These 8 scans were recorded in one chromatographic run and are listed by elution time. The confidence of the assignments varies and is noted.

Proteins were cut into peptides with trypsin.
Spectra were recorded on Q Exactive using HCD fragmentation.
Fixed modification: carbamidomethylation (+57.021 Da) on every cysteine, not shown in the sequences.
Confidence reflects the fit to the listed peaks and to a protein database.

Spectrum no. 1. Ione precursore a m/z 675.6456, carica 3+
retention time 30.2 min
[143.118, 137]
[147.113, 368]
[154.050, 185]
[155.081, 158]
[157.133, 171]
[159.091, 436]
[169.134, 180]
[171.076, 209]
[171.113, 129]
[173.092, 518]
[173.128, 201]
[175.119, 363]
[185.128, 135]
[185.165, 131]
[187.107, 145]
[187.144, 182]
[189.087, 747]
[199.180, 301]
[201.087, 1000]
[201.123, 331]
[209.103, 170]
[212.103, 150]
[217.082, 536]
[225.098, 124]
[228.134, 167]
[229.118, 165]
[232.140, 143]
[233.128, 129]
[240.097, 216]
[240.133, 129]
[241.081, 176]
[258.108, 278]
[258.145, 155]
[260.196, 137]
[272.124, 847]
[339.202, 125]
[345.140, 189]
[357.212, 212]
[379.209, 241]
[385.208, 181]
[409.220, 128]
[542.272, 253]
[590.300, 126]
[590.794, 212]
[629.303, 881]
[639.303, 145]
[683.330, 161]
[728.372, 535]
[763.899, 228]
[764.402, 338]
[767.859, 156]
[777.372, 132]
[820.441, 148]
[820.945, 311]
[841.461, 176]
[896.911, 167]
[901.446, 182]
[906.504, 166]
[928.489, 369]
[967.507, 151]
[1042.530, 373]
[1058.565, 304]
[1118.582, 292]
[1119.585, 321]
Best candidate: SEQEWAN[Deamidated]HNSLVSYFGR
Estimated probability: 85%
Close rivals: SEQEWANHNSLVSYFGR picked at isotope +1, 10%
The extra dalton could be deamidation or an isotope peak.
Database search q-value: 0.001; Measured neutral mass: 2023.915 Da
Peak assignments (top candidate): 159.09 imm(W), 175.12 y1, 189.09 a2, 217.08 b2, 232.14 y2, 345.14 b3, 379.21 y3, 542.27 y4, 590.30 y10²⁺, 629.30 y5, 639.30 y11-NH3²⁺, 683.33 y12²⁺, 728.37 y6, 767.86 y13-NH3²⁺, 841.46 y7, 928.49 y8, 1042.53 y9

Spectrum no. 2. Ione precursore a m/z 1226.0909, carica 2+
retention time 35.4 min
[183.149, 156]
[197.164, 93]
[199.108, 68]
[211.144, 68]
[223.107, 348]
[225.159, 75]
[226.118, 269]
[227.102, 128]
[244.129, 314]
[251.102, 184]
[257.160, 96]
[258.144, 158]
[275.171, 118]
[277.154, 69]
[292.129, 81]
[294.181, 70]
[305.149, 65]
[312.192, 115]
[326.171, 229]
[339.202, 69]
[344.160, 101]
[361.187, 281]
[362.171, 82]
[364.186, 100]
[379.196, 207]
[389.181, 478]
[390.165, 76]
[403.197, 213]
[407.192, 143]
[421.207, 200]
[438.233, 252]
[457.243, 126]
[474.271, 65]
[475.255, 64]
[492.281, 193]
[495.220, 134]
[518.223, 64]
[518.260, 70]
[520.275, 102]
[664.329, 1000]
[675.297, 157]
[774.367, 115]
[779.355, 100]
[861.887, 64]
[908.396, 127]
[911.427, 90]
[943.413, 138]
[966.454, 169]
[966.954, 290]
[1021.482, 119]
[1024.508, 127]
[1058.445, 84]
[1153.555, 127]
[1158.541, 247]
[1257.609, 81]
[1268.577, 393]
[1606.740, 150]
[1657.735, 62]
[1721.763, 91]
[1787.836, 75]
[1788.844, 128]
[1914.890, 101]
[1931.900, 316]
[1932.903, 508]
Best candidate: unidentified
Measured neutral mass: 2450.167 Da

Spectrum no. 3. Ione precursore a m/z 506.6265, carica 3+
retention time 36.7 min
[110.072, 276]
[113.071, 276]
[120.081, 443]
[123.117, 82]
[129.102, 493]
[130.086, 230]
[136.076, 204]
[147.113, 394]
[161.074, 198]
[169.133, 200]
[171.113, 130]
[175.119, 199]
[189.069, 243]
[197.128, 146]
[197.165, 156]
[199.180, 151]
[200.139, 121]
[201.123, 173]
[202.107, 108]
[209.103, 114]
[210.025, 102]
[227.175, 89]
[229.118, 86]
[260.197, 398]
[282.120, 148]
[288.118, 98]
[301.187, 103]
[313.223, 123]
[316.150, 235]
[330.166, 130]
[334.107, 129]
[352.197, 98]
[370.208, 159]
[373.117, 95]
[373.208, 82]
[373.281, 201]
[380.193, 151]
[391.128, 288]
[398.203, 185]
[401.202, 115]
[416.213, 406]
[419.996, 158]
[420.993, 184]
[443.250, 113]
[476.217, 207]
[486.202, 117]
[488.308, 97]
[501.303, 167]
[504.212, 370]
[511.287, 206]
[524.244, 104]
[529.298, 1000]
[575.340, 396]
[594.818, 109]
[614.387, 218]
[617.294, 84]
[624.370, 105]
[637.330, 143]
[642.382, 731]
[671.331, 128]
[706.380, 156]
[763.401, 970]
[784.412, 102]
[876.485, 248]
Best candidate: KASD[Methyl]ILLGMSDIIK
Estimated probability: 80%
Close rivals: K[Methyl]ASDILLGMSDIIK, 10%; other, 10%
Positional isomers that this scan does not fully resolve.
Measured neutral mass: 1516.858 Da
Peak assignments (top candidate): 129.10 y1-H2O, 130.09 y1-NH3, 147.11 y1, 161.07 internal-GM-CO, 171.11 internal-LG, 189.07 internal-GM, 199.18 internal-IL-CO, 200.14 b2, 201.12 internal-DI-CO, 227.18 internal-IL, 229.12 internal-DI, 260.20 y2, 288.12 internal-ASD[Methyl], 316.15 internal-SDI, 330.17 internal-SD[Methyl]I, 334.11 internal-MSD, 373.28 y3, 391.13 internal-GMSD, 398.20 b4-H2O, 401.20 internal-ASD[Methyl]I, 416.21 b4, 443.25 internal-SD[Methyl]IL, 488.31 y4, 501.30 a5, 511.29 b5-H2O, 529.30 b5, 575.34 y5, 614.39 a6, 624.37 b6-H2O, 642.38 b6, 706.38 y6, 763.40 y7, 876.49 y8

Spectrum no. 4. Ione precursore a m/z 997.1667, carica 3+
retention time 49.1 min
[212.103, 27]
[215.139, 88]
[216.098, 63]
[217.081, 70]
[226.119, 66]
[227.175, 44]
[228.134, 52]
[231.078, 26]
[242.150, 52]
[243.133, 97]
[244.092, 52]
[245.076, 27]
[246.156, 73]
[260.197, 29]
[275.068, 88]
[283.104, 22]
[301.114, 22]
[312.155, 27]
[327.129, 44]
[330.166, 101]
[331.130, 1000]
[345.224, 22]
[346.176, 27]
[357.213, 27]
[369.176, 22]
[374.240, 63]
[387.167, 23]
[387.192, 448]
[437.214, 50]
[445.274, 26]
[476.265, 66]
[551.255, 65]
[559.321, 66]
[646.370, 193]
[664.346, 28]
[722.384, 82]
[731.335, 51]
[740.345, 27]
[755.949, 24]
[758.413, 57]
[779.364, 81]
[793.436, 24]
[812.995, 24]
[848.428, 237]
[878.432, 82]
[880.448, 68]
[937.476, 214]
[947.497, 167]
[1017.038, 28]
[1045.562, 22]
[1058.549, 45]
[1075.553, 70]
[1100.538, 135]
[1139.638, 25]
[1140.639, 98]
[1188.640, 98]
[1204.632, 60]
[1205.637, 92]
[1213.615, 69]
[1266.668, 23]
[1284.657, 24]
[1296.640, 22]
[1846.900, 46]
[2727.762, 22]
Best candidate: LTN[Deamidated]KDYNENGLSELLALYGSAYNANIK
Estimated probability: 65%
Close rivals: LTNKDYNEN[Deamidated]GLSELLALYGSAYNANIK, 25%
Positional isomers that this scan does not fully resolve.
Measured neutral mass: 2988.478 Da
Peak assignments (top candidate): 215.14 b2, 216.10 internal-GSA, 260.20 y2, 283.10 internal-ENG-H2O, 301.11 internal-ENG, 312.16 b3-H2O, 330.17 b3, 357.21 y3-NH3, 374.24 y3, 445.27 y4, 559.32 y5, 722.38 y6, 731.34 b13-H2O²⁺, 740.35 b13²⁺, 880.45 y8, 937.48 y9, 1100.54 y10, 1213.62 y11, 1284.66 y12

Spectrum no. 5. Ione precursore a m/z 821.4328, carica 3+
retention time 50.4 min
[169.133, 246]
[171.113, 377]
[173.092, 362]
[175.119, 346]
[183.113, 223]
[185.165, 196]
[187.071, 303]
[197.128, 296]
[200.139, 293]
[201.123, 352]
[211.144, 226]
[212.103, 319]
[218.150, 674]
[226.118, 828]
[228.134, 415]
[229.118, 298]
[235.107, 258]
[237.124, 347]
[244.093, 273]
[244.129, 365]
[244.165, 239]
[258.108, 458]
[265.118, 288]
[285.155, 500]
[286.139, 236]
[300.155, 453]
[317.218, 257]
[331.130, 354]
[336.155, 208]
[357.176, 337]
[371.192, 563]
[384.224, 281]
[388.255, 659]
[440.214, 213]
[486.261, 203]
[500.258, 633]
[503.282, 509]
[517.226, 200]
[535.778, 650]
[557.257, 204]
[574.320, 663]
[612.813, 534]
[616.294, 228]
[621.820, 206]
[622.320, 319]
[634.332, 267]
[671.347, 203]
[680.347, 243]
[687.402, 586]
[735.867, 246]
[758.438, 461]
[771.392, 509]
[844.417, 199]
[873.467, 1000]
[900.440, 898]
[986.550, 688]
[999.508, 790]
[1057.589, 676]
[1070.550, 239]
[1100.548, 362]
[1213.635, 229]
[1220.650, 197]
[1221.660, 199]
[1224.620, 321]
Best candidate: GINVKD[Methyl]DSGVAATYAIDAIADAVAK
Estimated probability: 40%
Close rivals: GINVKDD[Methyl]SGVAATYAIDAIADAVAK, 40%; GINVK[Methyl]DDSGVAATYAIDAIADAVAK, 10%
Positional isomers that this scan does not fully resolve.
Measured neutral mass: 2461.277 Da
Peak assignments (top candidate): 171.11 b2, 173.09 internal-AT, 187.07 internal-DA, 200.14 y2-H2O, 201.12 y2-NH3, 218.15 y2, 226.12 internal-SGV-H2O, 228.13 internal-IN, 229.12 internal-ID, 235.11 internal-YA, 237.12 internal-TY-CO, 244.13 internal-SGV, 258.11 internal-ADA, 265.12 internal-TY, 285.16 b3, 286.14 internal-DAV, 300.16 internal-AID, 317.22 y3, 336.16 internal-ATY, 357.18 internal-ADAV, 371.19 internal-AIDA, 384.22 b4, 388.26 y4, 500.26 b10²⁺, 503.28 y5, 535.78 b11²⁺, 574.32 y6, 612.81 b13-H2O²⁺, 621.82 b13²⁺, 687.40 y7, 758.44 y8, 844.42 b17-NH3²⁺, 873.47 y9, 900.44 b9, 986.55 y10, 999.51 b10, 1057.59 y11, 1070.55 b11, 1220.65 y12, 1221.66 y12 isotope, 1224.62 b13-H2O

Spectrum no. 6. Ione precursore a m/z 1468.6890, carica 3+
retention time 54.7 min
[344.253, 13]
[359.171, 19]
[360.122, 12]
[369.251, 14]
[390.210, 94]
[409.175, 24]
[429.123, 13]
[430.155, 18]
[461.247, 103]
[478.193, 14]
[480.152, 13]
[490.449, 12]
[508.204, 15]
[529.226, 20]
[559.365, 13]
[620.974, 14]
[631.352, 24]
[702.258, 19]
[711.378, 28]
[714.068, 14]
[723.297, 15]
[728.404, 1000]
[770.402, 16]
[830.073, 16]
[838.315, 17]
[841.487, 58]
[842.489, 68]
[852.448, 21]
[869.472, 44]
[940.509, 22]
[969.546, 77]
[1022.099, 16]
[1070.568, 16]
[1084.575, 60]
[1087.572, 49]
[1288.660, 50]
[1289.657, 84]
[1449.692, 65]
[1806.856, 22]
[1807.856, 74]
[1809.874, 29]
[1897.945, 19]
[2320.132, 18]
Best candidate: VLKDENAVAFTTNFDDLGDADIDDPNFCGFDQIPGLASQR picked at isotope +3
Estimated probability: 85%
Close rivals: other, 15%
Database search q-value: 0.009; Measured neutral mass: 4403.045 Da (M+3 peak)
Peak assignments: 359.17 internal-PNF, 390.21 y3, 430.16 internal-DENA, 461.25 y4, 478.19 internal-TNFD, 480.15 internal-CGFD, 631.35 y6, 711.38 y7-NH3, 728.40 y7, 770.40 b7, 841.49 y8, 842.49 y8 isotope, 852.45 b8-NH3, 869.47 b8, 940.51 b9, 969.55 y9, 1084.58 y10, 1087.57 b10, 1288.66 y12, 1289.66 y12 isotope, 1806.86 y16, 1807.86 y16 isotope

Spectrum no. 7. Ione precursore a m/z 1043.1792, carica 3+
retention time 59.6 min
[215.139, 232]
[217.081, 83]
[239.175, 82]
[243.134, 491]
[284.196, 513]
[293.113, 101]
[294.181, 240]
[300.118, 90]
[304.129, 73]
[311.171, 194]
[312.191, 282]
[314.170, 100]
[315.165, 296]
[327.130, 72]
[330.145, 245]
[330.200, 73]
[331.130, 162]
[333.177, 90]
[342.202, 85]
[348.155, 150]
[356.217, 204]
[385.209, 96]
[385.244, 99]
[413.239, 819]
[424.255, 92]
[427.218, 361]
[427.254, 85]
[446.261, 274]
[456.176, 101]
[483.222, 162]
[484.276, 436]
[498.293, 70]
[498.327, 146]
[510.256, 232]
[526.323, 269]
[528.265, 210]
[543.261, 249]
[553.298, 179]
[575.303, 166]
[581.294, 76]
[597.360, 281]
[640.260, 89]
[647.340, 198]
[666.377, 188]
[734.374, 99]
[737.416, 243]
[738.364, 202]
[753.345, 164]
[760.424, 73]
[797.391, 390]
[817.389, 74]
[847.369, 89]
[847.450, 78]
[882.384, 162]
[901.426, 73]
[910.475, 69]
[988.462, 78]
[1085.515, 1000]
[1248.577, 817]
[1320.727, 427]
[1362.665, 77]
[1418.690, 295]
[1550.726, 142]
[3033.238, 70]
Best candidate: AVIEIAYSAPLTDTMMGIYPSYYELEGK picked at isotope +2
Estimated probability: 99%
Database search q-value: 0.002; Measured neutral mass: 3126.516 Da (M+2 peak)
Peak assignments: 215.14 internal-LT, 217.08 internal-TD, 243.13 internal-IE, 284.20 b3, 293.11 internal-YE, 294.18 internal-PLT-H2O, 312.19 internal-PLT, 314.17 internal-EIA, 315.17 y3-H2O, 330.15 internal-YPS-H2O, 333.18 y3, 342.20 internal-VIE, 348.16 internal-YPS, 356.22 internal-IEI, 385.24 a4, 413.24 b4, 427.22 internal-PLTD, 427.25 internal-IEIA, 446.26 y4, 456.18 internal-YYE, 498.33 a5, 526.32 b5, 528.27 internal-PLTDT, 543.26 y9²⁺, 575.30 y5, 597.36 b6, 640.26 internal-PSYYE, 738.36 y6, 753.35 internal-PSYYEL, 760.42 b7, 847.45 b8, 901.43 y7, 988.46 y8, 1085.52 y9, 1248.58 y10, 1418.69 y12

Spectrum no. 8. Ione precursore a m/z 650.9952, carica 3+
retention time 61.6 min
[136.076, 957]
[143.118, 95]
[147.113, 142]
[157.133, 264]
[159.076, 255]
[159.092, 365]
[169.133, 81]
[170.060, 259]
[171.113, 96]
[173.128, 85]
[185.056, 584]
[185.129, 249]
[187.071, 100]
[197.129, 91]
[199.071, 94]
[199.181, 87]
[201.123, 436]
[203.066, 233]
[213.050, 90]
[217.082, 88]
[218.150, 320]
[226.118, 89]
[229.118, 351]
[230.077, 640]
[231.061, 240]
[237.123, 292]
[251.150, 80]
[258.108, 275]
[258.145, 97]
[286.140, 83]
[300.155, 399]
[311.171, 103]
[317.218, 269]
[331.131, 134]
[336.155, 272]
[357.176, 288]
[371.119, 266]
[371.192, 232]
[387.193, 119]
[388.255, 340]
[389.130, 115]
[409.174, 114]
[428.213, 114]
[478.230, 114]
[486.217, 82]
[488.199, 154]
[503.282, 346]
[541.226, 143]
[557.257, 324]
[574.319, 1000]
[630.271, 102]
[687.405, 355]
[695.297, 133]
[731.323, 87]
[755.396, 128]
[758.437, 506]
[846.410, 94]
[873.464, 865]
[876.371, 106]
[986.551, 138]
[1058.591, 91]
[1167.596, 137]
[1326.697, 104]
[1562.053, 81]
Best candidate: not identified
Measured neutral mass: 1949.964 Da